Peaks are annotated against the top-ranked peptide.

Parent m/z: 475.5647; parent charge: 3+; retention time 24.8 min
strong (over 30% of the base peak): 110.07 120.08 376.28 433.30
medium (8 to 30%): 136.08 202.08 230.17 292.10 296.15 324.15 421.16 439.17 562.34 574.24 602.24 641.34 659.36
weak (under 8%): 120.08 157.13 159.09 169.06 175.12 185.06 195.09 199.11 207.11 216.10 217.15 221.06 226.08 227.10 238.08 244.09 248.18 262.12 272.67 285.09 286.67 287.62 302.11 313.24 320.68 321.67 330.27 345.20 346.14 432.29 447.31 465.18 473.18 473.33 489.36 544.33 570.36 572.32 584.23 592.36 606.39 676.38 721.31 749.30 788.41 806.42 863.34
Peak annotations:
376.28 y1
433.30 y2
217.15 y2++
562.34 y3
676.38 y4
324.15 b2
439.17 b3
602.24 b4
749.30 b5
863.34 b6
544.33 y3-H2O
272.67 y3-H2O++
659.36 y4-NH3
806.42 y5-NH3
421.16 b3-H2O
584.23 b4-H2O
296.15 a2
574.24 a4
721.31 a5
216.10 int. NE-CO
226.08 int. NE-H2O
244.09 int. NE
262.12 int. FN
302.11 int. WD
465.18 int. WDY
110.07 imm H
120.08 imm F
136.08 imm Y
159.09 imm W
230.17 cleaved tag
Rank 1: HWDYFNEGK[TMT6plex] [99%]
Mods: a TMT 6/10/11-plex tag on K9
Elemental formula: C64[13C]4H90N15[15N]O18
Theoretical neutral mass: 1423.6724 Da
Explained intensity: 82%
Observed mass: 1423.672 Da
Order taken from the database: H1-W2

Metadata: The origin of the sample is Chryseobacterium sp. P567. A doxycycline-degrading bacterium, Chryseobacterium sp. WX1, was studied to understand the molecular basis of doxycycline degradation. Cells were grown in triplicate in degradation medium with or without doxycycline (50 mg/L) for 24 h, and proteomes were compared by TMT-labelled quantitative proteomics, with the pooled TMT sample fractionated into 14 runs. Experimental condition: strain: WX1; material: cells; time: 24 h; medium: doxycycline degradation medium. Proteolysis was carried out with trypsin. The mass spectrometer used was Orbitrap Exploris 480, with HCD as the fragmentation method.